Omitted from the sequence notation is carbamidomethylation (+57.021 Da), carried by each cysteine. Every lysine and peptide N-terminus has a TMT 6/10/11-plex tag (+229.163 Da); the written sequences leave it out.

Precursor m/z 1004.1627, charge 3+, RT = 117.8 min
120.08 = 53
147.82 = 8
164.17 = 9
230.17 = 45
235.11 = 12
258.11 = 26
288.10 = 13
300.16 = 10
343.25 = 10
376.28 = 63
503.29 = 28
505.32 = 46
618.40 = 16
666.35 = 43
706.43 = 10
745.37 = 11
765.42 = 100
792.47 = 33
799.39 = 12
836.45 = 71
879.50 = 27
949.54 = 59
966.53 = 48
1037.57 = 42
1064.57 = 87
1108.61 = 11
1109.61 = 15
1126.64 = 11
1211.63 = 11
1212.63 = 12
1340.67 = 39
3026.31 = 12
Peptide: LCYVALDFEQEM[+15.9949]GTAASSSSLEK
Confidence: 0.95
Modifications: oxidation on M12 | Calculated monoisotopic mass: 3009.4717 Da | Precursor error: -1.8 ppm | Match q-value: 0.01
Labelled peaks:
* 376.28 = y(1)
* 505.32 = y(2)
* 618.40 = y(3)
* 792.47 = y(5)
* 879.50 = y(6)
* 966.53 = y(7)
* 1037.57 = y(8)
* 1108.61 = y(9)
* 343.25 = b(1)
* 503.29 = b(2)
* 666.35 = b(3)
* 765.42 = b(4)
* 836.45 = b(5)
* 949.54 = b(6)
* 1064.57 = b(7)
* 1211.63 = b(8)
* 1340.67 = b(9)
* 258.11 = int EQ
* 300.16 = int ALD
* 120.08 = F immonium
* 230.17 = intact tag
* 1212.63 = b(8) iso1

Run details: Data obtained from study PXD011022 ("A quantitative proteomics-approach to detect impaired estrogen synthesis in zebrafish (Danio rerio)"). This one is from Danio rerio. Experimental condition: material: testis; time: 21 days exposure. The digestion used trypsin. Acquired on Q Exactive.